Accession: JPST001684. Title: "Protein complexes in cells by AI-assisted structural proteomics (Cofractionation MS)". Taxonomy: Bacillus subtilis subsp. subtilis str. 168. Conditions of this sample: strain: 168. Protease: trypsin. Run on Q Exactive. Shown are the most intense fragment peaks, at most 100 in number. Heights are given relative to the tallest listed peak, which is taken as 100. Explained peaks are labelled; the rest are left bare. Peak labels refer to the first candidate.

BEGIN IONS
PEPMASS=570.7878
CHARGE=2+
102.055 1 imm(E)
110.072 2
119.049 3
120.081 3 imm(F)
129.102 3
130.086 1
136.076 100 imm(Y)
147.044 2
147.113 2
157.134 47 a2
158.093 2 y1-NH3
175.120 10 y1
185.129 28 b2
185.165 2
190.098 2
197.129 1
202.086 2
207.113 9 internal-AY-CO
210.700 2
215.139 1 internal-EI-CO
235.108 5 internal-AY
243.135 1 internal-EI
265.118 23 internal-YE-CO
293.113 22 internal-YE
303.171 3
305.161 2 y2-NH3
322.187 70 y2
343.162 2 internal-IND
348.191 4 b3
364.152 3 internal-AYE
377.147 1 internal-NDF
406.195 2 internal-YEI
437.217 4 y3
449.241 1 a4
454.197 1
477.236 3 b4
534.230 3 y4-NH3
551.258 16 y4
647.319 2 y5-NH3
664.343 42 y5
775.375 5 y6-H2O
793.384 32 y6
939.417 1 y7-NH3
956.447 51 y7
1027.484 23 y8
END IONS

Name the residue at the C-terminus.
R, that is, arginine.

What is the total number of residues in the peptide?
The peptide has 9 residues.

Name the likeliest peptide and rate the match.
1. LAYEINDFR (almost certain, 99%)

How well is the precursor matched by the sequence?
Against the calculated m/z of 570.7878, the error is -0.1 ppm.

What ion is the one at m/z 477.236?
The peak at m/z 477.236 comes from b4, that is, the first 4 residues (LAYE), charge 1+.

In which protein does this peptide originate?
Small ribosomal subunit protein bS6 (rpsF, P21468), residues 48 to 56.